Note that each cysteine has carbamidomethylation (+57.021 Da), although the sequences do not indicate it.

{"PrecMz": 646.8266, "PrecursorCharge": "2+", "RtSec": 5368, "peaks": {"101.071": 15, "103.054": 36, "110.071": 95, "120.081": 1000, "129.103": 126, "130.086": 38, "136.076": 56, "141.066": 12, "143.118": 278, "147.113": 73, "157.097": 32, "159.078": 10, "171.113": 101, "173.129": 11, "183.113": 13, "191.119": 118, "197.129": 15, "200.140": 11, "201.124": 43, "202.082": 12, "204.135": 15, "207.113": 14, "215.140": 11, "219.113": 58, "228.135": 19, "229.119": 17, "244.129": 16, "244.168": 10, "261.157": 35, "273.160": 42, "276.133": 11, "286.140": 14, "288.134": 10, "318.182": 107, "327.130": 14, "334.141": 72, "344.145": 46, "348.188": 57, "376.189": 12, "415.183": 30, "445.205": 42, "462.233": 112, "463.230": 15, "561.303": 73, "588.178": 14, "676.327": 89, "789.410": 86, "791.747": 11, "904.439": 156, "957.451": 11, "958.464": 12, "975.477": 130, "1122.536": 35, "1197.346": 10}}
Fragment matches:
  120.081 imm. F
  143.118 a_2
  904.439 y_8
  975.477 y_9
  129.103 y_1-H2O
  191.119 int. FA-CO
  462.233 y_4
  318.182 b_3
  171.113 b_2
  676.327 y_6
  789.410 y_7
  147.113 y_1
  561.303 y_5
  334.141 int. FAD
  219.113 int. FA
  348.188 y_3
  344.145 int. DLD
  201.124 int. DL-CO
  445.205 y_4-NH3
  130.086 y_1-NH3
  1122.536 y_10
  261.157 y_2
  415.183 int. ADLD
  229.119 int. DL
  244.129 y_2-NH3
  202.082 int. NS
Proposed peptides:
  GLFADLDVNSNK | confident
Elemental formula: C56H89N15O20; Monoisotopic mass: 1291.6408 Da; Precursor mass error: -1.7 ppm; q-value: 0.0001; Residues whose order the peaks leave open: G1-L2

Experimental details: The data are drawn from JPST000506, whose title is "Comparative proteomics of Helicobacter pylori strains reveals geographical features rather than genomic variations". The sample: organism: Helicobacter pylori. Proteins were digested with trypsin.